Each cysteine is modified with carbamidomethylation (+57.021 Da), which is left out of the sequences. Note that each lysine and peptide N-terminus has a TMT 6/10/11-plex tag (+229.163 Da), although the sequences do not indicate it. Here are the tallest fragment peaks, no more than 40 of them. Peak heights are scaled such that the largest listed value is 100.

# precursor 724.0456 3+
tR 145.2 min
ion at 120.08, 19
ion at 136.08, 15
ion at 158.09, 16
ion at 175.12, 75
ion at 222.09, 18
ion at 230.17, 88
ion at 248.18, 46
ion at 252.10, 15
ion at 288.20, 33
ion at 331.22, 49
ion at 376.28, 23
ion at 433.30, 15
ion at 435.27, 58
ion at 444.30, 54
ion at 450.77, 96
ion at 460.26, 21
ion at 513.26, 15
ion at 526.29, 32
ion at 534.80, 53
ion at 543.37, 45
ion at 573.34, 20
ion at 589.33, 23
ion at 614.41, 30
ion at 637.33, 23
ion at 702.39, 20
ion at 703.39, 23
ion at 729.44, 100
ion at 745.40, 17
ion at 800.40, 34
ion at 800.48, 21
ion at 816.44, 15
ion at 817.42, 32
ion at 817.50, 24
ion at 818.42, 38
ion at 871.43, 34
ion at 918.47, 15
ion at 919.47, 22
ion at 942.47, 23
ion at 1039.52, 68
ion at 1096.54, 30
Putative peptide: LTEEN[Deamidated]GFWYLDQIRR
Probability: 0.55
Could also be: LTEENGFWYLDQIRR picked at isotope +1 (0.35)
Fragment assignments under the best match: whole tag 230.17, y1 175.12, b2 444.30, y2 331.22, b5-NH3 800.40, b5 817.42, y6 800.48, b3 573.34, b4 702.39, immonium F 120.08, y1-NH3 158.09, immonium Y 136.08

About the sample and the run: Species: Homo sapiens. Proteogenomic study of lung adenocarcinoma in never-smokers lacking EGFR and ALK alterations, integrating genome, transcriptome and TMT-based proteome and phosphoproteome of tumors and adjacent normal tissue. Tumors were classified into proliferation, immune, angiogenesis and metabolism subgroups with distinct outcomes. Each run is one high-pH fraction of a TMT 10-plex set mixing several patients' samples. Sample conditions: material: lung tissue; clinical group: never-smoker lung adenocarcinoma without EGFR or ALK alteration; extract: tryptic peptides, high-pH reversed-phase fraction, global proteome; fraction: 2. Protease: trypsin. Acquisition: HCD on Q Exactive.